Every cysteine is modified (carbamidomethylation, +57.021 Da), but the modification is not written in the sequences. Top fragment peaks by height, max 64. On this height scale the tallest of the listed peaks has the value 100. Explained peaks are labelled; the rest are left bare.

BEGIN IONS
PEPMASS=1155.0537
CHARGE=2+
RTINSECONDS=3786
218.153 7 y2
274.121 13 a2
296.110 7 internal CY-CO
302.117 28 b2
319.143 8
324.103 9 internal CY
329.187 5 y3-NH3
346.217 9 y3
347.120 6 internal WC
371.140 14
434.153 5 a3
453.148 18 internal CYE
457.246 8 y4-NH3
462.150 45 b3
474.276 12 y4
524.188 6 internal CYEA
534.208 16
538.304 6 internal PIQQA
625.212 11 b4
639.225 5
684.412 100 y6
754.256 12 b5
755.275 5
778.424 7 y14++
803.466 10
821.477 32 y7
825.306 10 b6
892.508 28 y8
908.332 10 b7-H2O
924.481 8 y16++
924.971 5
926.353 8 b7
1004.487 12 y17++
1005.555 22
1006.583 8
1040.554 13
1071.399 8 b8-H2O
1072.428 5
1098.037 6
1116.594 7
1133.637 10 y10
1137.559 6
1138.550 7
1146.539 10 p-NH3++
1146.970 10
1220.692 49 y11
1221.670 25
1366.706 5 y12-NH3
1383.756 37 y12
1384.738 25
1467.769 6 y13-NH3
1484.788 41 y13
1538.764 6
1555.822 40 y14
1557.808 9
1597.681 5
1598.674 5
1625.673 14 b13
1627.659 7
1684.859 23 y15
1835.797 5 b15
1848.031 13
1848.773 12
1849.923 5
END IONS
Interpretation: DWCYEATYSQLAHPIQQAK
Reliability: 0.99
Mods: only the fixed ones; Chemical formula: C103H149N27O32S; Monoisotopic mass: 2308.0583 Da; Precursor error: +15.0 ppm; Bonds covered: 14 of 18; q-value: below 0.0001; Protein match: Mitochondrial import inner membrane translocase subunit TIM44 (TIMM44, O43615); Precursor neutral mass: 2308.093 Da; Order taken from the database: D1-W2, Q10-L11, P14-I15, A18-K19

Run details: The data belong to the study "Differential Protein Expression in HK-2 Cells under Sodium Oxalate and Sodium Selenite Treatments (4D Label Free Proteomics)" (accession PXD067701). The specimen is from Homo sapiens. Conditions of this sample: strain: HK-2; material: cells. The digest was prepared with trypsin. Instrument: Q Exactive, HCD.